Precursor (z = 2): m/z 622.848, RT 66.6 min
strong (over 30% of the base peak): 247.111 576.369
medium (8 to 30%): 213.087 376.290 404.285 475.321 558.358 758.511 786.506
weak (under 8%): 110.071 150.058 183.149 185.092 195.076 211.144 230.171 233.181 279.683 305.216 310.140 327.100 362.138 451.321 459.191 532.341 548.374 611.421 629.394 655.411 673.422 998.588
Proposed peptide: [TMTpro]-VATPLPDPM
Confidence: 0.99
Formula: C50[13C]7H94N10[15N]2O16S
Theoretical neutral mass: 1243.6807 Da
Backbone bonds with an ion: 8 of 8
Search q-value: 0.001
Protein match: Desmoglein-2 (DSG2, Q14126)
Protein's organism: Homo sapiens
Observed mass: 1243.681 Da
Stretches of unproven order: none
Ion assignments: 150.06 (y1), 247.11 (y2), 362.14 (y3), 459.19 (y4), 404.29 (b1), 475.32 (b2), 576.37 (b3), 673.42 (b4), 786.51 (b5), 998.59 (b7), 558.36 (b3-H2O), 655.41 (b4-H2O), 376.29 (a1), 548.37 (a3), 758.51 (a5), 183.15 (PL-CO internal), 185.09 (PD-CO internal), 211.14 (PL internal), 213.09 (PD internal), 310.14 (PDP internal), 305.22 (whole tag)

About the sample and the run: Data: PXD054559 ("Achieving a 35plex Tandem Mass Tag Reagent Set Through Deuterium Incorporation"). Species of origin: Homo sapiens. Conditions of this sample: material: cells. Cleavage enzyme: trypsin. Precursors were fragmented using HCD.